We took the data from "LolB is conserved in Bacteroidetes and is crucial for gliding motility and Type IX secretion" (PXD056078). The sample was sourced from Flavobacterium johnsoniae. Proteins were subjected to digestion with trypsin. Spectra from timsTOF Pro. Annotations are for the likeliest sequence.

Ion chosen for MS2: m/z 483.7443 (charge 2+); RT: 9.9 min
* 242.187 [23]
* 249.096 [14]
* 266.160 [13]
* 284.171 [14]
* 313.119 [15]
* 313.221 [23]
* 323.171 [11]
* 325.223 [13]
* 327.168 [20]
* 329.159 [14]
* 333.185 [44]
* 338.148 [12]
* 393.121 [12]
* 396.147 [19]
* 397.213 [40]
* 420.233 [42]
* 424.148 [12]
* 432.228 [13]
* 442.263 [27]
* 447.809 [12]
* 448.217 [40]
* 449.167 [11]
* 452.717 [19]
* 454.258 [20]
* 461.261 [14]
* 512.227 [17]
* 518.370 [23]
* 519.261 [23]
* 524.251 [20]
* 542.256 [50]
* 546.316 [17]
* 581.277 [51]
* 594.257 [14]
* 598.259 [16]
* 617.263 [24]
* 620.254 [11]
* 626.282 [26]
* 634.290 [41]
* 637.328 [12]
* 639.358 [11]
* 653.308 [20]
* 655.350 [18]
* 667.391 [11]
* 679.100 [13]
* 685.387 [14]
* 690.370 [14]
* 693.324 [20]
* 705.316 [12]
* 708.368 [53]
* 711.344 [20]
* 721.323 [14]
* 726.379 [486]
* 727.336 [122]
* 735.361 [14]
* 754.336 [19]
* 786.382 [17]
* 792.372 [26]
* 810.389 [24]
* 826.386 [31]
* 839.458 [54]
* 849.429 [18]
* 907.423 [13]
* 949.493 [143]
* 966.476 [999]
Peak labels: 448.217 is b4, 519.261 is b5, 617.263 is b6-NH3, 634.290 is b6
Sequence: GFKDADWK
Certainty: more likely than not
Neutral mass: 965.474 Da
Likely co-fragmented peptide: KIAIEEHK (2+), giving 242.187 is b2, 284.171 is y2, 313.221 is b3, 542.256 is y4, 726.379 is y6, 839.458 is y7